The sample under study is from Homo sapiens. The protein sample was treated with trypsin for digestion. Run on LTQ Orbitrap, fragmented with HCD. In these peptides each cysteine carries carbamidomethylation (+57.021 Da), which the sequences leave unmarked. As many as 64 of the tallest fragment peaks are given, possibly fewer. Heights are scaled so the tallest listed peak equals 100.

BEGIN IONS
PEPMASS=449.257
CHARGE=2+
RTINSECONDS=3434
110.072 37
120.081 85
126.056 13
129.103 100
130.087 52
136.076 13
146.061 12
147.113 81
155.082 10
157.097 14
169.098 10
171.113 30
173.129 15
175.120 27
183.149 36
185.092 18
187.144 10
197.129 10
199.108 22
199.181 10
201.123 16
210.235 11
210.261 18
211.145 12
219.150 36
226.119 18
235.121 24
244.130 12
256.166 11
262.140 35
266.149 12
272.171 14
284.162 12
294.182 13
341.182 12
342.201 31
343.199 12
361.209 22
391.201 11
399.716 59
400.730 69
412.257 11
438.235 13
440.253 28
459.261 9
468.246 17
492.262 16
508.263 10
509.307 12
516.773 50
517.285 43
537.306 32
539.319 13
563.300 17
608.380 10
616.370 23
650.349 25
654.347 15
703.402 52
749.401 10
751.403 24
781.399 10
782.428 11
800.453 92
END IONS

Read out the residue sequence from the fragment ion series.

The precursor has m/z 449.257 and charge 2+, which gives a neutral mass of 896.499 Da.

Reading from the C-terminal end, the y series starts at water plus a proton (19.018):
y1 147.113: +128.095 = K
y2 262.140: +115.027 = D
y3 361.209: +99.069 = V
y? 616.370: +255.161 = a gap that fits R + V (order open)
y? 703.402: +87.032 = S
y? 800.453: +97.051 = P
Delta mass, final y ion to intact peptide (MH+): 97.05 = P

The b series goes from the N-terminus, and its starting value is a proton (1.007):
b? 438.235: +437.228 = a gap, left open
b? 537.306: +99.071 = V
b? 751.403: +214.097 = a gap that fits D + V (order open)
Step from the final b ion to the whole peptide (MH+ - H2O): 128.09 = K

b 438.235 plus y 616.370 differs from the neutral mass plus two protons by 156.09 = a gap that fits R, or G + V (order open)

These singly charged ions give only part of the sequence: PPS<gap 156.09>VVDK.

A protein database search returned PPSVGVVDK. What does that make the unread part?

156.09: VG, 156.090 by calculation
The peptide's calculated mass is 896.497 Da.

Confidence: confident
Marked peaks:
129.103: y_1-H2O
130.087: y_1-NH3
147.113: y_1
244.130: y_2-H2O
256.166: internal VGV
262.140: y_2
266.149: internal PSV-H2O
284.162: internal PSV
341.182: internal PSVG
343.199: y_3-H2O
361.209: y_3
400.730: y_8(2+)
438.235: b_5
440.253: precursor-H2O(2+)
509.307: a_6
537.306: b_6
539.319: internal PSVGVV
616.370: y_6
703.402: y_7
751.403: b_8
800.453: y_8